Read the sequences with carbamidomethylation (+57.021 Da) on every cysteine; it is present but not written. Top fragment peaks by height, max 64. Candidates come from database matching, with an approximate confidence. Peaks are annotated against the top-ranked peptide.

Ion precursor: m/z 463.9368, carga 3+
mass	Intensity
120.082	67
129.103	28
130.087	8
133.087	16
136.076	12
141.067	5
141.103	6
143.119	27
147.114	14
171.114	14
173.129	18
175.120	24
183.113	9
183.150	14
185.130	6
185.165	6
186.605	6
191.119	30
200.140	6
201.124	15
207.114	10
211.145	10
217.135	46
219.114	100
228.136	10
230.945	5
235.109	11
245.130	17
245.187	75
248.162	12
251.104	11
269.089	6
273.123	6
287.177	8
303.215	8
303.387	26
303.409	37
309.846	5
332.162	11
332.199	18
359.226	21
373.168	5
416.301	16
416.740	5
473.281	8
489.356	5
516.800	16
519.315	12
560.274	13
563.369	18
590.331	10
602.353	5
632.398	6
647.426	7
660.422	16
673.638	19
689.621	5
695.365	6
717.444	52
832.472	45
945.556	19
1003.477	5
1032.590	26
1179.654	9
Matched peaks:
| m/z | ion |
|---|---|
| 120.082 | immonium F |
| 175.120 | y1+ |
| 183.150 | a2+ |
| 200.140 | y3-NH3++ |
| 211.145 | b2+ |
| 303.215 | y2+ |
| 332.162 | internal-PFS |
| 359.226 | y6++ |
| 416.301 | y3+ |
| 416.740 | y7++ |
| 473.281 | y8++ |
| 516.800 | y9++ |
| 560.274 | internal-PFSLD |
| 563.369 | y4+ |
| 590.331 | y10++ |
| 660.422 | y5+ |
| 717.444 | y6+ |
| 832.472 | y7+ |
| 945.556 | y8+ |
| 1032.590 | y9+ |
| 1179.654 | y10+ |
Ranking:
* IPFSLDGPFIKR [0.99]
Elemental formula: C67H104N16O16
Monoisotopic mass: 1388.7816 Da
Precursor error: +5.0 ppm
Share of listed intensity explained: 37%
Bond coverage: 10 of 11
Neutral mass: 1388.789 Da
Order taken from the database: I1-P2

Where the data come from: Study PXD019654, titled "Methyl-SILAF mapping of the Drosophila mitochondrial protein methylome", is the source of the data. Sampled organism(s): Drosophila melanogaster. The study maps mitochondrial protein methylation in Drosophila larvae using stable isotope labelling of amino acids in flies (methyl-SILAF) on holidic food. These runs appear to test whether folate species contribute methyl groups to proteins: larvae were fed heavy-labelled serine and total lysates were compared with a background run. Protease: trypsin. Method used for fragmentation: HCD.